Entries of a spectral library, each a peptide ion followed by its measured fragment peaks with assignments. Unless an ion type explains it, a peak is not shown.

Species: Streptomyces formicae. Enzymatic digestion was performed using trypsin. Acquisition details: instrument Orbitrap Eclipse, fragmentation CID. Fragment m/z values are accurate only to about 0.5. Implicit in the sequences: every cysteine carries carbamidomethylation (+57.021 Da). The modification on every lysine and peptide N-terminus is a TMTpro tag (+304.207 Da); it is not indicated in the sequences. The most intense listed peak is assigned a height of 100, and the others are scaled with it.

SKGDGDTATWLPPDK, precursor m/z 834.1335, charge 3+
380.7 9 y4^2
451.3 7 y1
452.3 1 y1 iso1
498.8 4 b4^2
566.3 3 y2
584.7 5 b6^2
663.4 7 y3
664.3 2 y3 iso1
670.8 3 b8^2
712.4 2 b9-18^2
721.9 8 b9^2
760.5 86 y4
761.4 43 y4 iso1
805.7 15 b10-18^2
814.9 22 b10^2
871.4 100 b11^2
873.5 8 y5
874.5 5 y5 iso1
1740.8 3 b11
Confidence in the match: high

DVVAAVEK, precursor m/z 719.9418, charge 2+
420.2 85 b1
421.2 4 b1 iso1
451.3 63 y1
491.4 7 a2
519.4 61 b2
520.4 8 b2 iso1
580.4 80 y2
590.4 8 a3
618.4 86 b3
619.4 9 b3 iso1
679.5 66 y3
689.4 64 b4
690.4 9 b4 iso1
711.1 47 precursor-18^2
750.4 60 y4
751.4 5 y4 iso1
760.5 70 b5
761.3 8 b5 iso1
821.6 100 y5
822.5 9 y5 iso1
831.6 6 a6
859.5 79 b6
920.6 69 y6
988.6 72 b7
989.6 12 b7 iso1
1001.8 15 y7-18
1019.7 93 y7
Confidence in the match: high